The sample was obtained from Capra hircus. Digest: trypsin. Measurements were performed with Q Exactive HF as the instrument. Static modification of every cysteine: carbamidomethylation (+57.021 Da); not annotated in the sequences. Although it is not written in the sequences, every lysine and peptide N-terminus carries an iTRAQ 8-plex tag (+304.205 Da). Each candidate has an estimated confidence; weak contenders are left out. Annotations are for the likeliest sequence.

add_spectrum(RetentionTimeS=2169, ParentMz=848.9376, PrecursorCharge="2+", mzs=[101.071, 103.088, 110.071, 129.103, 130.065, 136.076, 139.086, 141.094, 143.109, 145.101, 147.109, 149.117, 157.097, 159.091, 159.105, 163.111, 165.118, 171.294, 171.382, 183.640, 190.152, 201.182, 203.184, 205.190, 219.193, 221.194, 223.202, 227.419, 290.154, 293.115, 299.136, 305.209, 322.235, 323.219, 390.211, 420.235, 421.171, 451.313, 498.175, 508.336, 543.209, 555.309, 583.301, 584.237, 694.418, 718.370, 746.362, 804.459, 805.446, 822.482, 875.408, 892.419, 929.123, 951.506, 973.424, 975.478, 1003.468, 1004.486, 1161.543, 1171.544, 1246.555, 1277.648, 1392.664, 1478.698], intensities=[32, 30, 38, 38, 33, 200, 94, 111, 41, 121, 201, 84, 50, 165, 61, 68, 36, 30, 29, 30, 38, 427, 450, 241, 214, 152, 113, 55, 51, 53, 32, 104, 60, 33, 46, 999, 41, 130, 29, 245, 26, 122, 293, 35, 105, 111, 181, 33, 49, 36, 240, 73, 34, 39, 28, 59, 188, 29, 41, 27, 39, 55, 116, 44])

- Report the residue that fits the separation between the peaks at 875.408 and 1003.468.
  The two peaks differ by 128.060; this matches glutamine (Q), residue mass 128.059.

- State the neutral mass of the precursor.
  By the relation M = (m/z − 1.00728) × 2, M is 1695.861 Da.

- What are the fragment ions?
  y1 at 451.313, y2 at 508.336, y3 at 694.418, y4 at 822.482, y5 at 951.506, y7 at 1277.648, b1 at 420.235, b2 at 583.301, b3 at 746.362, b4 at 875.408, b5 at 1003.468, b7 at 1246.555, y4-18 at 804.459, y4-17 at 805.446, b6-18 at 1171.544, a2 at 555.309, a3 at 718.370, internal-YEQ at 421.171, imm. Q at 101.071, imm. Y at 136.076, imm. W at 159.091, whole tag at 305.209

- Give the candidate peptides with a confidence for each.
  N[Deamidated]YYEQWGK
P(correct): 0.99

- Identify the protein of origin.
  Heterogeneous nuclear ribonucleoproteins A2/B1 (A0A8C2NEF0), residues 39 to 46; the same sequence is also encoded elsewhere (other genes: 5).

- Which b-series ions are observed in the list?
  b1, b2, b3, b4, b5 and b7.